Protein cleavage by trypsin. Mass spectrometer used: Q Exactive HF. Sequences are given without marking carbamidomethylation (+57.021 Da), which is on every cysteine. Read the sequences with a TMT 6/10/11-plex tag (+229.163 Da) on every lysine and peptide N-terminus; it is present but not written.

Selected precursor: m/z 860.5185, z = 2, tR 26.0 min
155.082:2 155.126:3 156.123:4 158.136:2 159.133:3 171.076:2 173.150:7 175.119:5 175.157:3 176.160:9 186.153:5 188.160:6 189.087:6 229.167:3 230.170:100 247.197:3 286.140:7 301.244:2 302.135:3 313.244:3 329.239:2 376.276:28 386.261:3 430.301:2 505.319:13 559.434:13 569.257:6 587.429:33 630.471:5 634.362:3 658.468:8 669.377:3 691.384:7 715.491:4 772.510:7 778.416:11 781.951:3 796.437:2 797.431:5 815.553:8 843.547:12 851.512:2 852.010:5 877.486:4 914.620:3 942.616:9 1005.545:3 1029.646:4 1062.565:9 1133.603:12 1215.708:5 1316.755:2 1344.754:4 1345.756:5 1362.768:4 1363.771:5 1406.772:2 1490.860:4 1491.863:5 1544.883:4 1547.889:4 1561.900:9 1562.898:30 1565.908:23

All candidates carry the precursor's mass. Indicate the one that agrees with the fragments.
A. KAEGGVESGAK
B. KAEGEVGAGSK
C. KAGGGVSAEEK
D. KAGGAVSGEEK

Answer: D, KAGGAVSGEEK.

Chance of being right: 0.99
Ion assignments: 230.17 cleaved tag, 376.28 y1, 505.32 y2, 559.43 a1, 587.43 b1, 630.47 a2, 634.36 y3, 658.47 b2, 691.38 y4, 715.49 b3, 772.51 b4, 778.42 y5, 815.55 a5, 843.55 b5, 851.51 precursor-H2O 2+, 852.01 precursor-NH3 2+, 877.49 y6, 914.62 a6, 942.62 b6, 1005.55 y8, 1029.65 b7, 1062.57 y9, 1133.60 y10, 1215.71 b9, 1316.76 a10, 1344.75 b10, 1345.76 b10 isotope